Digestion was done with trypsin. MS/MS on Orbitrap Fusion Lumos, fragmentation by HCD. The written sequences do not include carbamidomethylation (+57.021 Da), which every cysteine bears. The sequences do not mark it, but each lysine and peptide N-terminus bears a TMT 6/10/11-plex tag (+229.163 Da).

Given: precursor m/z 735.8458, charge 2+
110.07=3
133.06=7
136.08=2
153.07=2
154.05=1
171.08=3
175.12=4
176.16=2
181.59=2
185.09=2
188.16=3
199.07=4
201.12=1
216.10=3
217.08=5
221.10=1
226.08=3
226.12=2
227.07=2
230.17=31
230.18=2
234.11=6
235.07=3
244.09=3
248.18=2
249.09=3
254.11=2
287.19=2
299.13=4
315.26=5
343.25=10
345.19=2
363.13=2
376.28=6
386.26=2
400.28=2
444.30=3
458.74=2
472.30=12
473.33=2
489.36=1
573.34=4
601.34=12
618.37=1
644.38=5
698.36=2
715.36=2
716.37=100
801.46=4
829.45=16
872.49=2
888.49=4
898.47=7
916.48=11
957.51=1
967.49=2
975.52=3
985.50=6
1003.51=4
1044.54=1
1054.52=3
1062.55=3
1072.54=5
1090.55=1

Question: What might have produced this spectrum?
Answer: LEEDISSSM[+15.9949]TN
Posterior probability: 99%
Runners-up: none close

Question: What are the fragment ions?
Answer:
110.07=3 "none"
133.06=7 "y1"
136.08=2 "none"
153.07=2 "none"
154.05=1 "none"
171.08=3 "none"
175.12=4 "none"
176.16=2 "none"
181.59=2 "none"
185.09=2 "none"
188.16=3 "none"
199.07=4 "none"
201.12=1 "int(IS)"
216.10=3 "y2-18"
217.08=5 "y2-17"
221.10=1 "int(M[+15.9949]T-28)"
226.08=3 "none"
226.12=2 "none"
227.07=2 "none"
230.17=31 "intact tag"
230.18=2 "none"
234.11=6 "y2"
235.07=3 "int(SM[+15.9949])"
244.09=3 "none"
248.18=2 "none"
249.09=3 "int(M[+15.9949]T)"
254.11=2 "none"
287.19=2 "none"
299.13=4 "none"
315.26=5 "a1"
343.25=10 "b1"
345.19=2 "none"
363.13=2 "y3-18"
376.28=6 "none"
386.26=2 "none"
400.28=2 "none"
444.30=3 "a2"
458.74=2 "none"
472.30=12 "b2"
473.33=2 "none"
489.36=1 "none"
573.34=4 "a3"
601.34=12 "b3"
618.37=1 "none"
644.38=5 "none"
698.36=2 "b4-18"
715.36=2 "none"
716.37=100 "b4"
801.46=4 "a5"
829.45=16 "b5"
872.49=2 "none"
888.49=4 "a6"
898.47=7 "b6-18"
916.48=11 "b6"
957.51=1 "none"
967.49=2 "none"
975.52=3 "a7"
985.50=6 "b7-18"
1003.51=4 "b7"
1044.54=1 "none"
1054.52=3 "none"
1062.55=3 "a8"
1072.54=5 "b8-18"
1090.55=1 "b8"

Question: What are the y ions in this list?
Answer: y1 and y2.